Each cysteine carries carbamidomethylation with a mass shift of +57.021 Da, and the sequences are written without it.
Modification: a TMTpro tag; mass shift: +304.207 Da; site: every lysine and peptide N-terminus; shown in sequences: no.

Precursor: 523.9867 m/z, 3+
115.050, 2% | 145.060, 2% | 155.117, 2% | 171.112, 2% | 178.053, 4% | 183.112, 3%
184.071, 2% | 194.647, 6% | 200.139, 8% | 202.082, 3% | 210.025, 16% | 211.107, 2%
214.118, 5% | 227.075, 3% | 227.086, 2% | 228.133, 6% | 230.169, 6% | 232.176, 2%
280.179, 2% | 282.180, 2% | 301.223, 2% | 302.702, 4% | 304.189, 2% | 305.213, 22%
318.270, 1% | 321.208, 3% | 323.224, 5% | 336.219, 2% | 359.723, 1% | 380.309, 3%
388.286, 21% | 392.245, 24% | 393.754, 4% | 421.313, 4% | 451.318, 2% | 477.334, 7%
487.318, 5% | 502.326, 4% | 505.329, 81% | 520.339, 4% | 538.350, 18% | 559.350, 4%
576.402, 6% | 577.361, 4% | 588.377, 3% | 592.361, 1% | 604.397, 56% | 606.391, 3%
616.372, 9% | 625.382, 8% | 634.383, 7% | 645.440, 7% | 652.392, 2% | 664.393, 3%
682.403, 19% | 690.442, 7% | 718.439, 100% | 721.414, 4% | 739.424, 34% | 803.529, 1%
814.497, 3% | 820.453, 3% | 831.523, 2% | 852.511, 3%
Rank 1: SLVNLGGSKS - 0.99
Modified residues: only the fixed ones
Molecular formula: C56[13C]14H122N14[15N]4O21
Theoretical neutral mass: 1568.9383 Da
Bond coverage: 8 of 9
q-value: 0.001
Taxon: Homo sapiens
Peptide ends: one end was not made by the enzyme
Order not shown by the fragments: K9-S10
Ion assignments: int(GG) at 115.05; int(GS) at 145.06; int(LG) at 171.11; int(GGS-18) at 184.07; int(NL-28) at 200.14; int(GGS) at 202.08; int(VN) at 214.12; int(NL) at 228.13; y3-18^2 at 304.19; intact tag at 305.21; b1 at 392.25; a2 at 477.33; b2-18 at 487.32; b2 at 505.33; y2-18 at 520.34; y2 at 538.35; int(GSK-18) at 559.35; a3 at 576.40; int(GSK) at 577.36; b3 at 604.40; y3 at 625.38; int(GGSK) at 634.38; y4-18 at 664.39; y4 at 682.40; a4 at 690.44; b4 at 718.44; y5-18 at 721.41; y5 at 739.42; a5 at 803.53; b5-17 at 814.50; b5 at 831.52; y6 at 852.51

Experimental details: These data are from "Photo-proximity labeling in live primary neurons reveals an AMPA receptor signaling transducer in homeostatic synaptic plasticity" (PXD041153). This one is from Rattus norvegicus. Experimental condition: material: primary neurons. Protease used: trypsin. Spectra from Orbitrap Exploris 480. Fragments with a clear isotope pattern were recalculated as singly charged ions.